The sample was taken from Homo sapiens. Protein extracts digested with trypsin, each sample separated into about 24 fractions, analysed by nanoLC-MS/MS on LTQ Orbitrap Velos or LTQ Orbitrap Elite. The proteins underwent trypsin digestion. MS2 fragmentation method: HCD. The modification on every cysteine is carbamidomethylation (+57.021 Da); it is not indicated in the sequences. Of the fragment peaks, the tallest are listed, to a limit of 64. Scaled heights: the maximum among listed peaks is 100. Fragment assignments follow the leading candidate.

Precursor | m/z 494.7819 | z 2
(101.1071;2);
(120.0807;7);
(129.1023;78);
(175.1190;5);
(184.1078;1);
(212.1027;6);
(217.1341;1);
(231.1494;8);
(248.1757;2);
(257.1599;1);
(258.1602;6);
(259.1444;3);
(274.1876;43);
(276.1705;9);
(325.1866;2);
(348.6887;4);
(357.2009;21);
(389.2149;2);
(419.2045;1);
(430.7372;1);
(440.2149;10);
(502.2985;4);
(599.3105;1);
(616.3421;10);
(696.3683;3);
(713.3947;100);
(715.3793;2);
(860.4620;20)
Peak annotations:
713.3947 y6
274.1876 y2
357.2009 y6²⁺
860.4620 y7
616.3421 y5
440.2149 PNID internal
276.1705 b2
120.0807 imm(F)
258.1602 b2-H2O
212.1027 PN internal
175.1190 y1
502.2985 y4
348.6887 y6-NH3²⁺
259.1444 b2-NH3
696.3683 y6-NH3
325.1866 PNI internal
715.3793 b6
389.2149 y3
248.1757 a2
101.1071 a1
599.3105 y5-NH3
257.1599 y2-NH3
430.7372 y7²⁺
184.1078 PN-CO internal
Sequence: KFPNIDVR
ID confidence: very high, 99%
Modified residues: none | Molecular formula: C45H73N13O12 | Mass error: -0.9 ppm | Explained intensity: 75% | Cleavages seen: 7 of 7 | Species: Homo sapiens | Precursor neutral mass: 987.549 Da | Order taken from the database: none